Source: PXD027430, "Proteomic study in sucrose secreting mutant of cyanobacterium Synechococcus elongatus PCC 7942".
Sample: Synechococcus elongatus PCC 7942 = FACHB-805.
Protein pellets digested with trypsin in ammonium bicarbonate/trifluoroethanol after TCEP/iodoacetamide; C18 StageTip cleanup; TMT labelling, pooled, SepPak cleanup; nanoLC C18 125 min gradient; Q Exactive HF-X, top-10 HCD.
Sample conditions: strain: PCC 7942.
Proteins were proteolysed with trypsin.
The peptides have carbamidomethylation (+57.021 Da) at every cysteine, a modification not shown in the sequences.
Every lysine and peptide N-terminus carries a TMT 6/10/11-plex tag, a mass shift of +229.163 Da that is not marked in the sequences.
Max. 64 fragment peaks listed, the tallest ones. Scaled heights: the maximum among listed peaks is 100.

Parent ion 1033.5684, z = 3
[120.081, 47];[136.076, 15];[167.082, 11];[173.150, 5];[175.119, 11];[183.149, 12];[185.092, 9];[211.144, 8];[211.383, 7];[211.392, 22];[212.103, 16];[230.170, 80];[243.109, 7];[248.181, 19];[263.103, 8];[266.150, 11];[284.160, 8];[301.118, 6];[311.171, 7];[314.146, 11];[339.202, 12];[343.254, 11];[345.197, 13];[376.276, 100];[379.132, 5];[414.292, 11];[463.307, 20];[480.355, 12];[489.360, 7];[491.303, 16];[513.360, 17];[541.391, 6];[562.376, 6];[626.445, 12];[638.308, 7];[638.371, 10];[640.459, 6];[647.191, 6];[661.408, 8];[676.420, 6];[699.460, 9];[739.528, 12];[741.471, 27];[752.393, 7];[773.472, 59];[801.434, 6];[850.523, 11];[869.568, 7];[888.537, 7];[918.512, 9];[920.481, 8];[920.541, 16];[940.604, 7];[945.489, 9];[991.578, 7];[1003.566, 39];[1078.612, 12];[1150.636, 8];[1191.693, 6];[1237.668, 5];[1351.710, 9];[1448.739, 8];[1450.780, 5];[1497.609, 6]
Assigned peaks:
- 376.276: y1 +K
- 463.307: y2 +S
- 562.376: y3 +V
- 676.420: y4 +N
- 773.472: y5 +P
- 920.541: y6 +F
- 991.578: y7 +A
- 1078.612: y8 +S
- 1191.693: y9 +L
- 343.254: b1 +I
- 414.292: b2 +A
- 513.360: b3 +V
- 626.445: b4 +L
- 741.471: b5 +D
- 888.537: b6 +F
- 1003.566: b7 +D
- 1150.636: b8 +F
- 1237.668: b9 +S
- 1351.710: b10 +N
- 1450.780: b11 +V
- 167.082: SP-H2O internal
- 185.092: SP internal
- 212.103: PN internal
- 263.103: DF internal
- 266.150: PSV-H2O internal
- 284.160: PSV internal
- 311.171: PNV internal
- 120.081: immonium F
- 230.170: intact tag
Interpretation: IAVLDFDFSNVSSPSVLSAFPNVSK
Assignment confidence: confident, 99%
Precursor mass error: +3.0 ppm; Share of listed intensity explained: 64%; Measured neutral mass: 3097.683 Da